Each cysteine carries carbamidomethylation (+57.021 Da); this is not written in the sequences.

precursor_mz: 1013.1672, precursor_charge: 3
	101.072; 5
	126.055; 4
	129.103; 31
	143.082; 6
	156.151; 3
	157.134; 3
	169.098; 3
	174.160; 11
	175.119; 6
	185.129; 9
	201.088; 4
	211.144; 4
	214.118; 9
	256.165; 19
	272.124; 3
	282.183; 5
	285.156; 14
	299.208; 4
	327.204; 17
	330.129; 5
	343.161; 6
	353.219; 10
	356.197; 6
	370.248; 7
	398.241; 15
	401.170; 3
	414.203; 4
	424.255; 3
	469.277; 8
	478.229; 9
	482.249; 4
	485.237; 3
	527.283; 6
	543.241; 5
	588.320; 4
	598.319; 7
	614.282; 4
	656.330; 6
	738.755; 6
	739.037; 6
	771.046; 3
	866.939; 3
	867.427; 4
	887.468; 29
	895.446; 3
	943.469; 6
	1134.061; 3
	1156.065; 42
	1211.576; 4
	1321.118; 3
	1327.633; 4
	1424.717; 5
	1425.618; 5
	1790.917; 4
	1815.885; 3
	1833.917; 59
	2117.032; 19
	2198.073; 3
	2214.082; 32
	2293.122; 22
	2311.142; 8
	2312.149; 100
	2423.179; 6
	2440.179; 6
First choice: ALAAAAEEPPPADTPAASVSAFDLGEQRER, strong, 90%
Chemical formula: C130H205N37O47 | Monoisotopic mass: 3036.4789 Da | Bonds covered: 14 of 29 | Protein match: Centromere protein V (Cenpv, D4A9A3) | Position in protein: 63-92 | Precursor neutral mass: 3036.480 Da
Peak assignments:
	101.072; 5 [imm. Q]
	126.055; 4 [?]
	129.103; 31 [?]
	143.082; 6 [internal-AA]
	156.151; 3 [?]
	157.134; 3 [a2]
	169.098; 3 [internal-PA]
	174.160; 11 [?]
	175.119; 6 [y1]
	185.129; 9 [b2]
	201.088; 4 [internal-AE]
	211.144; 4 [?]
	214.118; 9 [internal-AAA]
	256.165; 19 [b3]
	272.124; 3 [internal-AAE]
	282.183; 5 [?]
	285.156; 14 [internal-AAAA]
	299.208; 4 [a4]
	327.204; 17 [b4]
	330.129; 5 [internal-AEE]
	343.161; 6 [internal-AAAE]
	353.219; 10 [?]
	356.197; 6 [?]
	370.248; 7 [a5]
	398.241; 15 [b5]
	401.170; 3 [internal-AAEE]
	414.203; 4 [?]
	424.255; 3 [?]
	469.277; 8 [b6]
	478.229; 9 [internal-PPPAD]
	482.249; 4 [?]
	485.237; 3 [?]
	527.283; 6 [?]
	543.241; 5 [?]
	588.320; 4 [y4]
	598.319; 7 [b7]
	614.282; 4 [?]
	656.330; 6 [?]
	738.755; 6 [?]
	739.037; 6 [?]
	771.046; 3 [?]
	866.939; 3 [y16^2]
	867.427; 4 [?]
	887.468; 29 [y7]
	895.446; 3 [?]
	943.469; 6 [?]
	1134.061; 3 [?]
	1156.065; 42 [y22^2]
	1211.576; 4 [y23-18^2]
	1321.118; 3 [?]
	1327.633; 4 [?]
	1424.717; 5 [?]
	1425.618; 5 [?]
	1790.917; 4 [?]
	1815.885; 3 [y17-18]
	1833.917; 59 [y17]
	2117.032; 19 [y20]
	2198.073; 3 [?]
	2214.082; 32 [y21]
	2293.122; 22 [y22-18]
	2311.142; 8 [y22]
	2312.149; 100 [?]
	2423.179; 6 [y23-17]
	2440.179; 6 [y23]

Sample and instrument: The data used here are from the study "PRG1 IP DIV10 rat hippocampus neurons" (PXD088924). The sample analysed here came from Rattus norvegicus. The sample: material: primary hippocampal neurons, immunoprecipitate; time: 10 days in vitro. The sample was digested using trypsin. The experiment used Q Exactive HF-X as its mass spectrometer. Peaks come from MaxQuant's processed lists, in which most multiply charged fragments are given as 1+.